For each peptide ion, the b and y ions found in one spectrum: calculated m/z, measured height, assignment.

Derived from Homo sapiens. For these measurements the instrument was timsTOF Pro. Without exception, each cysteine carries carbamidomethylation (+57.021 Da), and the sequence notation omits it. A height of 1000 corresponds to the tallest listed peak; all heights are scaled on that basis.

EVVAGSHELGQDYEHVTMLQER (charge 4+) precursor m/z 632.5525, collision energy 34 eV
- 432.220; 500 y3
- 507.263; 801 y8(2+)
- 653.316; 1000 y10(2+)
- 676.345; 343 y5
- 710.830; 616 y11(2+)
- 777.392; 514 y6
- 803.370; 562 y13(2+)
- 859.912; 925 y14(2+)
- 876.461; 665 y7
- 1013.520; 123 y8
- 1142.562; 473 y9

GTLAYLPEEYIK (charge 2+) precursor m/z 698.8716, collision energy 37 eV
- 343.198; 1000 b4
- 506.261; 378 b5
- 552.303; 276 y4
- 681.345; 603 y5
- 778.398; 365 y6
- 891.482; 346 y7
- 1054.546; 936 y8
- 1125.583; 192 y9

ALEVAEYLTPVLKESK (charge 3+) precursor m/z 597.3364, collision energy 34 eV
- 234.145; 283 y2
- 314.171; 225 b3
- 363.187; 267 y3
- 400.747; 442 y7(2+)
- 413.239; 325 b4
- 451.271; 446 y8(2+)
- 484.277; 325 b5
- 491.282; 542 y4
- 589.345; 213 y10(2+)
- 604.366; 375 y5
- 613.319; 325 b6
- 653.866; 317 y11(2+)
- 689.385; 529 y12(2+)
- 703.435; 292 y6
- 714.411; 254 b13(2+)
- 738.919; 358 y13(2+)
- 776.383; 292 b7
- 800.488; 1000 y7
- 803.440; 396 y14(2+)
- 901.535; 300 y8
- 1014.619; 150 y9
- 1177.683; 88 y10

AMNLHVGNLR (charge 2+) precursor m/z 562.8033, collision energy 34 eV
- 317.128; 535 b3
- 402.246; 613 y3
- 430.212; 387 b4
- 459.267; 669 y4
- 558.336; 1000 y5
- 666.339; 423 b6
- 695.395; 747 y6
- 808.479; 359 y7
- 922.522; 416 y8

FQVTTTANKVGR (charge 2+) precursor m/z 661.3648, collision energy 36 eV
- 276.134; 1000 b2
- 375.203; 708 b3
- 459.304; 454 y4
- 573.347; 592 y5
- 644.384; 615 y6
- 745.432; 285 y7
- 846.479; 346 y8
- 947.527; 362 y9
- 991.521; 169 b9
- 1046.595; 500 y10

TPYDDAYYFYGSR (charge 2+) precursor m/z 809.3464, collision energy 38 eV
- 477.198; 500 b4
- 482.236; 315 y4
- 592.225; 337 b5
- 629.304; 1000 y5
- 663.262; 467 b6
- 792.367; 272 y6
- 826.325; 663 b7
- 955.431; 152 y7
- 989.389; 446 b8
- 1026.468; 190 y8
- 1136.457; 283 b9
- 1141.495; 370 y9
- 1256.522; 272 y10
- 1419.585; 54 y11

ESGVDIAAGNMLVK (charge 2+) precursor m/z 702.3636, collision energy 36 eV
- 246.181; 255 y2
- 488.199; 425 b5
- 490.306; 255 y4
- 661.370; 510 y6
- 732.407; 59 y7
- 800.378; 392 b9
- 803.444; 536 y8
- 916.528; 1000 y9
- 1031.555; 732 y10
- 1130.624; 503 y11
- 1158.546; 190 b12